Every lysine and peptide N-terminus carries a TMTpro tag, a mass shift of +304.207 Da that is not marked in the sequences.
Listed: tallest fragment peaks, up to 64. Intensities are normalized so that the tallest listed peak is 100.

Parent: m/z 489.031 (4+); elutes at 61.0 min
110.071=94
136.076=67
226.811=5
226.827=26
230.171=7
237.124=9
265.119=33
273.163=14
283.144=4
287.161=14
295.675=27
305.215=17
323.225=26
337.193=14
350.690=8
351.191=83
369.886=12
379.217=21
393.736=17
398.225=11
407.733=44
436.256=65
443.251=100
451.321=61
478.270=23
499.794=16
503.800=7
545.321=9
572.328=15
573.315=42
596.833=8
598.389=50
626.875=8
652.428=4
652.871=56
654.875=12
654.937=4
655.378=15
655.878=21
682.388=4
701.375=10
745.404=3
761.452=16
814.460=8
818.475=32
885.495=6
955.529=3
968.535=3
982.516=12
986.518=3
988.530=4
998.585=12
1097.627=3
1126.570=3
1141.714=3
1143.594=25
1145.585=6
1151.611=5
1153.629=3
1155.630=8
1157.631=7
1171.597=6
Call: MHQIALHGYFK
Match confidence: 99%
Formula: C79[13C]14H143N19[15N]4O20S
Matched intensity: 66%
Backbone bonds with an ion: 10 of 10
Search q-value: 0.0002
Observed mass: 1952.095 Da
Fragment assignments:
imm H 110.071
imm Y 136.076
b2^2+ 287.161
tag ion 305.215
b3^2+ 351.191
b7^3+ 379.217
b8^3+ 398.225
b4^2+ 407.733
b1 436.256
b5^2+ 443.251
y1 451.321
y5^2+ 478.270
b6^2+ 499.794
a2 545.321
b2 573.315
b8^2+ 596.833
y2 598.389
y8^2+ 626.875
y9-NH3^2+ 682.388
b3 701.375
y3 761.452
b4 814.460
y4 818.475
b5 885.495
y5 955.529
b6 998.585

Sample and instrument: Digestion of the proteins employed trypsin. The instrument in this experiment was Orbitrap Fusion Lumos.